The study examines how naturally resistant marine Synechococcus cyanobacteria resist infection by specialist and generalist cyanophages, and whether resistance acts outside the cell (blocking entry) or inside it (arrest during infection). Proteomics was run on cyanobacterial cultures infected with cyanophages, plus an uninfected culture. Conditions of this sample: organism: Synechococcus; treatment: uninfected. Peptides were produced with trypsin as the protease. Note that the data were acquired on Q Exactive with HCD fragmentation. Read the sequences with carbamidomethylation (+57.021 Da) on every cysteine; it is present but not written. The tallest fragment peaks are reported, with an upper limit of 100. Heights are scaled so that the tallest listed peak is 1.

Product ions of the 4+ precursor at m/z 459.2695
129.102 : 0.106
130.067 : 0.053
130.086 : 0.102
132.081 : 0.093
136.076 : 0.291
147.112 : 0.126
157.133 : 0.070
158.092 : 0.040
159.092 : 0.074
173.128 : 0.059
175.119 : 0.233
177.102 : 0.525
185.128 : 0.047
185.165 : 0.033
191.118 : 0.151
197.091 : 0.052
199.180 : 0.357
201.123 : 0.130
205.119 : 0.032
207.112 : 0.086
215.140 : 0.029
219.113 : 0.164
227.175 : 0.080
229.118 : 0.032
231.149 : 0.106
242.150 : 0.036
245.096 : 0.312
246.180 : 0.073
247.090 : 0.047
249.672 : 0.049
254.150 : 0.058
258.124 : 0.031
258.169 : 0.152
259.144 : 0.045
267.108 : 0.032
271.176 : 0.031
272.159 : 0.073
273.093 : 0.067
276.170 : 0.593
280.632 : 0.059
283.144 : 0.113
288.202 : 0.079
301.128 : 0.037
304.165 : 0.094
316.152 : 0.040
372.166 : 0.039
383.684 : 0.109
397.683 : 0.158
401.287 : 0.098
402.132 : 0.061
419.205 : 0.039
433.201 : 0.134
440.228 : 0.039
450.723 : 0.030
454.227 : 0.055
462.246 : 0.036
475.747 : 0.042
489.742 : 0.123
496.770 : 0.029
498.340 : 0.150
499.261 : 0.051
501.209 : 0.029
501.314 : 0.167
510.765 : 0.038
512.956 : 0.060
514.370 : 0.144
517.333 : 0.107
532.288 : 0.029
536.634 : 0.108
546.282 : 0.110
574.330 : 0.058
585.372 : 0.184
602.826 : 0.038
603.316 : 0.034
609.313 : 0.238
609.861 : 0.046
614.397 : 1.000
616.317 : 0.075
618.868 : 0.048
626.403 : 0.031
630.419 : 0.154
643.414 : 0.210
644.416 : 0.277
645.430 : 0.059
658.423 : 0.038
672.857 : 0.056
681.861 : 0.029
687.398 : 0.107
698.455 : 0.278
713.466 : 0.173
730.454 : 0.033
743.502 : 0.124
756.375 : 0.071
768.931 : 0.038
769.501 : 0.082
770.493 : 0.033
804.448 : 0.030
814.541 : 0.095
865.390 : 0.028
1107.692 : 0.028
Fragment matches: 147.112 [y1 +K] | 246.180 [y2 +V] | 517.333 [y5 +GTL] | 630.419 [y6 +I] | 743.502 [y7 +L] | 814.541 [y8 +A] | 1107.692 [y11 +VGH] | 618.868 [y12^2+ +E] | 687.398 [y13^2+ +H] | 768.931 [y14^2+ +Y] | 512.956 [y14^3+] | 804.448 [y15^2+ +A] | 536.634 [y15^3+] | 574.330 [y16^3+ +I] | 227.175 [b2 +LI] | 510.765 [b9^2+] | 546.282 [b10^2+ +A] | 602.826 [b11^2+ +L] | 129.102 [y1-18] | 130.086 [y1-17] | 609.861 [y12-18^2+] | 199.180 [a2] | 254.150 [internal IGT-18] | 272.159 [internal IGT] | 372.166 [internal AYH] | 501.209 [internal AYHE] | 136.076 [immonium Y]
Top hit: LIAYHEVGHALIGTLVK
Posterior probability: 99%
Modified residues: none; Error: -1.3 ppm; Matched intensity: 23%; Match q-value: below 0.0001; Stretches of unproven order: V7-H9, G13-L15